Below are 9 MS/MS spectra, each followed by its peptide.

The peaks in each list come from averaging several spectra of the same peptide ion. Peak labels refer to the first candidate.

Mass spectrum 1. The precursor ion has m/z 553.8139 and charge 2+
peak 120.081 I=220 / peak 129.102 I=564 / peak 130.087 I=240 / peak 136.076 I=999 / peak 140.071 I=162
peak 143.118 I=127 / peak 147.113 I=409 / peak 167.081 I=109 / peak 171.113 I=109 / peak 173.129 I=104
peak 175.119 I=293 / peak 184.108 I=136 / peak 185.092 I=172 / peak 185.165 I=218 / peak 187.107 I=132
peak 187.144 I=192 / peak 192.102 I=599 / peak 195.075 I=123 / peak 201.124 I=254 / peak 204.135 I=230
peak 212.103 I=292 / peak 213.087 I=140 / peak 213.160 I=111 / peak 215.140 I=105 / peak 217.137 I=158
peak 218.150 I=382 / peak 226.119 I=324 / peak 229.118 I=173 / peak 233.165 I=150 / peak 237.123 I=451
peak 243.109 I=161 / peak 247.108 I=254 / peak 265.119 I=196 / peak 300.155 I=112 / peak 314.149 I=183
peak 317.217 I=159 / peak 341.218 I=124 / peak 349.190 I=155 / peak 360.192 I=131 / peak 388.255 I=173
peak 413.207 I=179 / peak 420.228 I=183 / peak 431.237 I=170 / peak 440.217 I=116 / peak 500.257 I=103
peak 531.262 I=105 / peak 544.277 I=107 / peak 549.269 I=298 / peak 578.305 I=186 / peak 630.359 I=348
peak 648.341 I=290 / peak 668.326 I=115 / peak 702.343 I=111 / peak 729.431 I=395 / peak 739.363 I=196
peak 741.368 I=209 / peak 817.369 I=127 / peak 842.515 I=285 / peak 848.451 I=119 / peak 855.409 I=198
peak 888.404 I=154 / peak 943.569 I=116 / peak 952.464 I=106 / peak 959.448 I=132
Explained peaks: 147.113 -> y1 +K, 204.135 -> y2 +G, 317.217 -> y3 +L, 388.255 -> y4 +A, 630.359 -> y6 +NQ, 729.431 -> y7 +V, 842.515 -> y8 +I, 943.569 -> y9 +T, 265.119 -> b2 +YT, 129.102 -> y1-H2O, 130.087 -> y1-NH3, 187.107 -> y2-NH3, 247.108 -> b2-H2O, 360.192 -> b3-H2O, 702.343 -> b6-NH3, 237.123 -> a2, 314.149 -> internal NQA, 136.076 -> Imm-Y
Possible identities:
- YTIVNQALGK (confidence 99%)
Stretches of unproven order: N5-Q6

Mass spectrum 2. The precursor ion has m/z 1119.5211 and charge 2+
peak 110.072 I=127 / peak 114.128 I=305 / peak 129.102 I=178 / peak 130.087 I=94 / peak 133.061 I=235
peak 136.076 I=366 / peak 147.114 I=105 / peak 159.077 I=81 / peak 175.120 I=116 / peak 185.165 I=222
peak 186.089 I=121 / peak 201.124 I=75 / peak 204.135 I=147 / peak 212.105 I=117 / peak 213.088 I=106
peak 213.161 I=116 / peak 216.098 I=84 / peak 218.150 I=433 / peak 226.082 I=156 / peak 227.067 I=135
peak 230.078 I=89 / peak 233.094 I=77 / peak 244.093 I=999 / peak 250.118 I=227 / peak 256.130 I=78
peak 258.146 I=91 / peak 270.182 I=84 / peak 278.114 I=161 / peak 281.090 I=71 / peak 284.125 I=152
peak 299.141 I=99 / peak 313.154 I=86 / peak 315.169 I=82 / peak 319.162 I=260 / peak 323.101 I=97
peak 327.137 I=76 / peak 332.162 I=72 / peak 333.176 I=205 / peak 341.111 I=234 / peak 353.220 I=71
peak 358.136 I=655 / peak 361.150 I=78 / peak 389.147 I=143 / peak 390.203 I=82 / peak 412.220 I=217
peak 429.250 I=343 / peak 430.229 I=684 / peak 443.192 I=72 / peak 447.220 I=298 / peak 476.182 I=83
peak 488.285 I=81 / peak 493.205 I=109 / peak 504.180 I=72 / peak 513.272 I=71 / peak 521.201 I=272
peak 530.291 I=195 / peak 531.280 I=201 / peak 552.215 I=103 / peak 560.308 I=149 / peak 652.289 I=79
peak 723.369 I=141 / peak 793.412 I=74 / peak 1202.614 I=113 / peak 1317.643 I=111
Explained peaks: 147.114 -> y1 +K, 218.150 -> y2 +A, 333.176 -> y3 +N(+0.98), 430.229 -> y4 +P, 531.280 -> y5 +T, 793.412 -> y7 +YV, 244.093 -> b2 +DQ, 358.136 -> b3 +N, 521.201 -> b4 +Y, 129.102 -> y1-H2O, 130.087 -> y1-NH3, 201.124 -> y2-NH3, 315.169 -> y3-H2O, 412.220 -> y4-H2O, 513.272 -> y5-H2O, 226.082 -> b2-H2O, 227.067 -> b2-NH3, 341.111 -> b3-NH3, 504.180 -> b4-NH3, 216.098 -> a2, 493.205 -> a4, 186.089 -> internal NA, 213.088 -> internal PN(+0.98), 250.118 -> internal NY-CO, 258.146 -> internal SVA, 270.182 -> internal VAV, 278.114 -> internal NY, 284.125 -> internal PN(+0.98)A, 299.141 -> internal YY-CO, 327.137 -> internal YY, 136.076 -> Imm-Y
Possible identities:
- DQNYYSVAVNAGYYVTPN(+0.98)AK (confidence 90%)
Stretches of unproven order: D1-Q2, Y5-Y13, Y14-V15

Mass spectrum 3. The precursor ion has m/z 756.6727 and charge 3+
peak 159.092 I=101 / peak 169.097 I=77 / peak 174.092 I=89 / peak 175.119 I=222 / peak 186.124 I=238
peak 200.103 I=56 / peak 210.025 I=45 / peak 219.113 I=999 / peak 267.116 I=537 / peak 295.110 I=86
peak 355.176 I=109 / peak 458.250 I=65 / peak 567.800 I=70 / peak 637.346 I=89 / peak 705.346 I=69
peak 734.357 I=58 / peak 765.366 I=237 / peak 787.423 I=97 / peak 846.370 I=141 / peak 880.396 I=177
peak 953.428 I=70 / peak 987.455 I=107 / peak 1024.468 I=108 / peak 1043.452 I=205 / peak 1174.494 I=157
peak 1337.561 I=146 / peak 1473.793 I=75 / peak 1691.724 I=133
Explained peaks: 175.119 -> y1 +R, 765.366 -> y6, 880.396 -> y7 +D, 1043.452 -> y8 +Y, 1174.494 -> y9 +M, 1337.561 -> y10 +Y, 1691.724 -> y13 +PAW, 846.370 -> y13^2+, 987.455 -> y16^2+ +PGK, 295.110 -> b2 +YM, 267.116 -> a2, 169.097 -> internal PA, 186.124 -> internal GK, 355.176 -> internal PAW, 637.346 -> internal PGKPAW, 159.092 -> Imm-W
Possible identities:
- YMPGKPAWYMYDSC(+57.02)QSKR (confidence 90%)
Stretches of unproven order: Y1-M2, P3-K5, P6-W8, S13-K17

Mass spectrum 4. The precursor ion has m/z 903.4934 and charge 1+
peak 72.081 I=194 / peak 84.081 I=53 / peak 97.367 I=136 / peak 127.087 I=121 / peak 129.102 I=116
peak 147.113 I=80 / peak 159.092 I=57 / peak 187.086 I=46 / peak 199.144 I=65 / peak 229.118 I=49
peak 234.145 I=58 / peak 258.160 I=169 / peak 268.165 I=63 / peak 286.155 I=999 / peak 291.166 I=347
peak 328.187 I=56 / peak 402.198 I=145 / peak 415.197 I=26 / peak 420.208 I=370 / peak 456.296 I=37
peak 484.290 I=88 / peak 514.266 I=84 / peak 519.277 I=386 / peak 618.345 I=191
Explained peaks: 147.113 -> y1 +K, 234.145 -> y2 +S, 291.166 -> y3 +G, 420.208 -> y4 +E, 519.277 -> y5 +V, 618.345 -> y6 +V, 286.155 -> b2 +VW, 484.290 -> b4 +VV, 129.102 -> y1-H2O, 402.198 -> y4-H2O, 258.160 -> a2, 456.296 -> a4, 199.144 -> internal VV, 229.118 -> internal VE, 328.187 -> internal VVE, 514.266 -> internal WVVE, 72.081 -> Imm-V, 84.081 -> Imm-K-NH3, 159.092 -> Imm-W
Possible identities:
- VWVVEGSK (confidence 99%)
Stretches of unproven order: V1-W2

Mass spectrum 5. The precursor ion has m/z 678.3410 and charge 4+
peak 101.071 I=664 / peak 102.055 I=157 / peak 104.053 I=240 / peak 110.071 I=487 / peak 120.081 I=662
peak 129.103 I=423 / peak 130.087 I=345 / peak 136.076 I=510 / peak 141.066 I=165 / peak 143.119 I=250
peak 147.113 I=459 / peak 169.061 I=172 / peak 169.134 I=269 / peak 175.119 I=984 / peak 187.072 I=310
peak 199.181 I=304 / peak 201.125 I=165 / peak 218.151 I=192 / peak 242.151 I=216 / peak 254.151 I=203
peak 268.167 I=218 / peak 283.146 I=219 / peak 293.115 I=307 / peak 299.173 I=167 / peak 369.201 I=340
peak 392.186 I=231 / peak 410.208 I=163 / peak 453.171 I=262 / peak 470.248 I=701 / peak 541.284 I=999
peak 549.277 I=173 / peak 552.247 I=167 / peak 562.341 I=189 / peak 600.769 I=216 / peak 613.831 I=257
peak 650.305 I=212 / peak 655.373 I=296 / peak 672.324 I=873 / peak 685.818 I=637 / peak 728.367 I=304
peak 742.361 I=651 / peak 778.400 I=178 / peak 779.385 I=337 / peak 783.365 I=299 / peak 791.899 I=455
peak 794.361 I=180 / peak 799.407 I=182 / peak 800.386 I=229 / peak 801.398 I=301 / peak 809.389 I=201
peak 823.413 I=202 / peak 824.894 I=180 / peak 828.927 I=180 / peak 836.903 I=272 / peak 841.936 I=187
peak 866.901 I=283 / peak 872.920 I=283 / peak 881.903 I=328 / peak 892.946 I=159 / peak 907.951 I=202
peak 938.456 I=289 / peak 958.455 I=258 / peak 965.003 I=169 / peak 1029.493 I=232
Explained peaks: 175.119 -> y1 +R, 369.201 -> y3 +GH, 470.248 -> y4 +T, 541.284 -> y5 +A, 672.324 -> y6 +M, 800.386 -> y7 +Q, 958.455 -> y9 +GT, 1029.493 -> y10 +A, 187.072 -> b2 +EG, 783.365 -> y7-NH3, 392.186 -> y7-NH3^2+, 169.061 -> b2-H2O, 410.208 -> b4-H2O, 102.055 -> a1, 268.167 -> internal PVA, 299.173 -> internal GLQ, 101.071 -> Imm-Q, 104.053 -> Imm-M, 110.071 -> Imm-H, 120.081 -> Imm-F, 136.076 -> Imm-Y
Possible identities:
- EGLQFYEVVPVALVVAGTQMATGHR with a potassium ion in place of a proton (+37.956 Da) (unlocalised) (confidence 90%)

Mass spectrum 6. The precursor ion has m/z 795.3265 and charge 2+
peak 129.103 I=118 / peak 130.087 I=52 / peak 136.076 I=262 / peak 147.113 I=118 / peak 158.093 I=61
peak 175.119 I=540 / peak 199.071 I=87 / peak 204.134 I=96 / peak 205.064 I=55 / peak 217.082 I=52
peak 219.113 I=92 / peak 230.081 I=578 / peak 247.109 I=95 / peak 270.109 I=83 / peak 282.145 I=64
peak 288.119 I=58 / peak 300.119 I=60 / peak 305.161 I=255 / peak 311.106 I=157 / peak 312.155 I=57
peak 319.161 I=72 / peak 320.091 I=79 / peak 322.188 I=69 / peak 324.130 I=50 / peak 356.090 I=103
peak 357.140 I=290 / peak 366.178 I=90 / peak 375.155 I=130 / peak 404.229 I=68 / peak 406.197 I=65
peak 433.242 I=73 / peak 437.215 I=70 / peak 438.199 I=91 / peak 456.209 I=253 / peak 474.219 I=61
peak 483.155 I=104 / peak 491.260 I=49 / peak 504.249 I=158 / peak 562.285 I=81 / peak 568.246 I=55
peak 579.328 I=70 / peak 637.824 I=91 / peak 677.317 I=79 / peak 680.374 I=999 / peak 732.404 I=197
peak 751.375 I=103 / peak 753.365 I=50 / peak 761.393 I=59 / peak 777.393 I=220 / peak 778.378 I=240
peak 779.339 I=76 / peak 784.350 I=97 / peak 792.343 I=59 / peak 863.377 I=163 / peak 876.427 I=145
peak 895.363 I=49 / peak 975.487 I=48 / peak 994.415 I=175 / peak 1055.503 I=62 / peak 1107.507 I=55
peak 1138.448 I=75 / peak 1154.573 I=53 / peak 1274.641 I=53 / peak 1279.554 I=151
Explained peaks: 147.113 -> y1 +K, 433.242 -> y4 +NTA, 562.285 -> y5 +E, 677.317 -> y6 +D, 792.343 -> y7 +D, 863.377 -> y8 +A, 994.415 -> y9 +M, 1107.507 -> y10 +I, 1279.554 -> y12 +GD, 311.106 -> b2 +YM(+15.99), 483.155 -> b4 +GD, 129.103 -> y1-H2O, 130.087 -> y1-NH3, 247.109 -> b2-CH4SO, 136.076 -> Imm-Y
Possible identities:
- YM(+15.99)GDIMADDENTAK (confidence 99%)
Stretches of unproven order: Y1-M2, G3-D4, N11-A13

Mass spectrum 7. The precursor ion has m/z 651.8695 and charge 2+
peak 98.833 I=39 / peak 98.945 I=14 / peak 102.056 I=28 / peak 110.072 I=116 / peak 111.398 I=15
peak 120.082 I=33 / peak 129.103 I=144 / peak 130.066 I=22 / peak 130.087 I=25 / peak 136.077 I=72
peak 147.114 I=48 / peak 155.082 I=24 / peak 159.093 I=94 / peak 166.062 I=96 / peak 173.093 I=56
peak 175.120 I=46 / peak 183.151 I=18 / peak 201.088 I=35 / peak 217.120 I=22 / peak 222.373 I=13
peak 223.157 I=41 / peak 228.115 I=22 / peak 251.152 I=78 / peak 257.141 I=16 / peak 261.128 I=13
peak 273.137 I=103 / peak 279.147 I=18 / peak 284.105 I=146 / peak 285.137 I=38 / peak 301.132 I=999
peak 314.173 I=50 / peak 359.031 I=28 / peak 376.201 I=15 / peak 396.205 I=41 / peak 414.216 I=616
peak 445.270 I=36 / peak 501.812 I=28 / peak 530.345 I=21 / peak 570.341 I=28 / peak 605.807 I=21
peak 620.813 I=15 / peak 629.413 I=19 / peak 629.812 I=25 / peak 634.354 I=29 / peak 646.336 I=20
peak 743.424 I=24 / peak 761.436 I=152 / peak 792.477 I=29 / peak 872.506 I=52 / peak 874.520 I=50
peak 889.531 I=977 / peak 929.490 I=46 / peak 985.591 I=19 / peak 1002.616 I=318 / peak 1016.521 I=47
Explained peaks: 147.114 -> y1 +K, 530.345 -> y4 +LNR, 629.413 -> y5 +V, 792.477 -> y6 +Y, 889.531 -> y7 +P, 445.270 -> y7^2+, 1002.616 -> y8 +L, 501.812 -> y8^2+, 570.341 -> y9^2+ +H, 301.132 -> b2 +YH, 414.216 -> b3 +L, 129.103 -> y1-H2O, 130.087 -> y1-NH3, 872.506 -> y7-NH3, 985.591 -> y8-NH3, 396.205 -> b3-H2O, 273.137 -> a2, 223.157 -> internal HL-CO, 251.152 -> internal HL, 261.128 -> internal PY, 743.424 -> internal PYVLNR, 110.072 -> Imm-H, 136.077 -> Imm-Y
Possible identities:
- YHLPYVLNRK (confidence 99%)
Stretches of unproven order: L7-R9

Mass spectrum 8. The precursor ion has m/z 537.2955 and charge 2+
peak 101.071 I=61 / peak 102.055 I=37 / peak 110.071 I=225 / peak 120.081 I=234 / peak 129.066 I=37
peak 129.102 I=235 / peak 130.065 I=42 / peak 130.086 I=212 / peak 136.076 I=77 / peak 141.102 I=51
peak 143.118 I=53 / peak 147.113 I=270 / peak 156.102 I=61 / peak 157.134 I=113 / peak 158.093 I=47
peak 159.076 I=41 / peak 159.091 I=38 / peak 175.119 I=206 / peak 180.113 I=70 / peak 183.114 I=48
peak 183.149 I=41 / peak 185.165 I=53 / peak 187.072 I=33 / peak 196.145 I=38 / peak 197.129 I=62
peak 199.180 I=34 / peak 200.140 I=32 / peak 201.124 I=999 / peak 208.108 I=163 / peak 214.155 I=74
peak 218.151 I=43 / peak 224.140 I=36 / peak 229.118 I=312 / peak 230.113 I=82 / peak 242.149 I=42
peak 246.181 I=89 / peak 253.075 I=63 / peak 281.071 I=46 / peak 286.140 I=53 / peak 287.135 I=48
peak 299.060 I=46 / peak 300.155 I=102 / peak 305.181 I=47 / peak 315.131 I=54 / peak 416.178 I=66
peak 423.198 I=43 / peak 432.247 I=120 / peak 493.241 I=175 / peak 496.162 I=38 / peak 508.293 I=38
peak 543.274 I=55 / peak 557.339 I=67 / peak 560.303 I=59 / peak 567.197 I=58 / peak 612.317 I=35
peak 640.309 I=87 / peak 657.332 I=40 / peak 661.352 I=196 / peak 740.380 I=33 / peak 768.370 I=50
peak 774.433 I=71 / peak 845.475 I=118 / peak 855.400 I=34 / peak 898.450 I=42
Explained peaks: 147.113 -> y1 +K, 246.181 -> y2 +V, 432.247 -> y4 +GE, 560.303 -> y5 +Q, 661.352 -> y6 +T, 774.433 -> y7 +L, 845.475 -> y8 +A, 229.118 -> b2 +DI, 300.155 -> b3 +A, 129.102 -> y1-H2O, 130.086 -> y1-NH3, 543.274 -> y5-NH3, 201.124 -> a2, 159.076 -> internal GE-CO, 187.072 -> internal GE, 230.113 -> internal TQ, 286.140 -> internal GEV, 287.135 -> internal TQG, 315.131 -> internal QGE, 416.178 -> internal TQGE, 101.071 -> Imm-Q, 102.055 -> Imm-E
Possible identities:
- DIALTQGEVK (confidence 99%)
Stretches of unproven order: D1-I2, G7-E8

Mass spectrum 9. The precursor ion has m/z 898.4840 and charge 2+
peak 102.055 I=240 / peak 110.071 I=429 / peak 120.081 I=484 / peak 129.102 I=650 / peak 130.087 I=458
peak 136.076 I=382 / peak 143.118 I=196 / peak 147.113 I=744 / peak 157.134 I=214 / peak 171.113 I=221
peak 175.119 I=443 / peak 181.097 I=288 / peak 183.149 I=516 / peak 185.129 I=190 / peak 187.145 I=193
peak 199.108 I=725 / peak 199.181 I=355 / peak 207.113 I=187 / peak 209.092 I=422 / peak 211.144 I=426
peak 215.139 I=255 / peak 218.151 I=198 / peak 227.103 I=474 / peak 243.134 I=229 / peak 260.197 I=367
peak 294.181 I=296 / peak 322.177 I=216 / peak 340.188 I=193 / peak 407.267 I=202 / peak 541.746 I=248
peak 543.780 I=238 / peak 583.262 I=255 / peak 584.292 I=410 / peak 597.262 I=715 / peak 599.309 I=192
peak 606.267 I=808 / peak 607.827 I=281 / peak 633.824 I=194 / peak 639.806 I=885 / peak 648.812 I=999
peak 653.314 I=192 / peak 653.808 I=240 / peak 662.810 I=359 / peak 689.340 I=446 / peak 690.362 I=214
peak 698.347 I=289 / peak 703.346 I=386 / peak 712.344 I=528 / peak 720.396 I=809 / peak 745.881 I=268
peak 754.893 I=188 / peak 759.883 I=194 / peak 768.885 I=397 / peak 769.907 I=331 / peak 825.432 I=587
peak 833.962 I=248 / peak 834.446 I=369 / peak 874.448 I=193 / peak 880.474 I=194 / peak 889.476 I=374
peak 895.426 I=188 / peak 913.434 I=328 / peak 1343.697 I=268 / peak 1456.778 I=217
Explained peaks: 147.113 -> y1 +K, 260.197 -> y2 +L, 1343.697 -> y11, 1456.778 -> y12 +I, 833.962 -> y14^2+ +PI, 227.103 -> b2 +EP, 340.188 -> b3 +I, 129.102 -> y1-H2O, 130.087 -> y1-NH3, 209.092 -> b2-H2O, 322.177 -> b3-H2O, 102.055 -> a1, 199.108 -> a2, 889.476 -> parent-H2O^2+, 136.076 -> Imm-Y
Possible identities:
- EPIIEYLNSNIVLLK and a potassium ion in place of a proton (+37.956 Da), position not fixed by the fragments (confidence 90%)

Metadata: The biological source of the sample is Escherichia coli. Spectra were acquired by HCD fragmentation.